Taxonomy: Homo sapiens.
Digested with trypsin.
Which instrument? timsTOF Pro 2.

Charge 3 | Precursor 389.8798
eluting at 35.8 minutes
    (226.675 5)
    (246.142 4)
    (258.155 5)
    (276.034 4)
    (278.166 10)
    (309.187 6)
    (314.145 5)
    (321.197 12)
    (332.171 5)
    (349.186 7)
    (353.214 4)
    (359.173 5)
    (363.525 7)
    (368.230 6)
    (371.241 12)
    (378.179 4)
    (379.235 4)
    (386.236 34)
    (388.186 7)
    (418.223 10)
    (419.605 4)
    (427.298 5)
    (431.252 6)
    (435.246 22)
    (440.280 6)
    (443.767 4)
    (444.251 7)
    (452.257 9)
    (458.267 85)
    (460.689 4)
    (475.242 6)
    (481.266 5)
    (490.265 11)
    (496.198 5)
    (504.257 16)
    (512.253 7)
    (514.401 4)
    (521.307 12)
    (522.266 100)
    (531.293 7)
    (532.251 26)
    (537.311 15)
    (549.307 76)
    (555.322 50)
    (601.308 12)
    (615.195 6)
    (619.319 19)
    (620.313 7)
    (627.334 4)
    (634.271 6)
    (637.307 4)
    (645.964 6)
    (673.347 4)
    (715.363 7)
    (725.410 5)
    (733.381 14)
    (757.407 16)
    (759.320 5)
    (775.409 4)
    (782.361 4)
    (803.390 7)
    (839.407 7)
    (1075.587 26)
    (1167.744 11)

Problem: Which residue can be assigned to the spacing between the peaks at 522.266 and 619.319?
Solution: The spacing of 97.053 matches proline (P), whose residue mass is 97.053.

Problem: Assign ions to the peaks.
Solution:
522.266	y4
619.319	y5
839.407	y7
386.236	b4
549.307	b5
733.381	b7
258.155	y2-CH4SO
458.267	y4-CH4SO
504.257	y4-H2O
555.322	y5-CH4SO
601.308	y5-H2O
775.409	y7-CH4SO
475.242	y8-H2O++
368.230	b4-H2O
531.293	b5-H2O
715.363	b7-H2O
521.307	a5
349.186	internal-KGY

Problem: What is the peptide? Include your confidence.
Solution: SLKGYPSLM[Oxidation]R 98%

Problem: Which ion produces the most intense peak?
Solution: At m/z 522.266 the ion is y4, which denotes the last 4 residues (SLMR), charge 1+.

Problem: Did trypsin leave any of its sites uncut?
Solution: 1, namely after K3.

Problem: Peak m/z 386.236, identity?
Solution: It is b4 at m/z 386.236: the first 4 residues (SLKG), charge 1+.

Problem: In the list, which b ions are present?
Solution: b4, b5 and b7.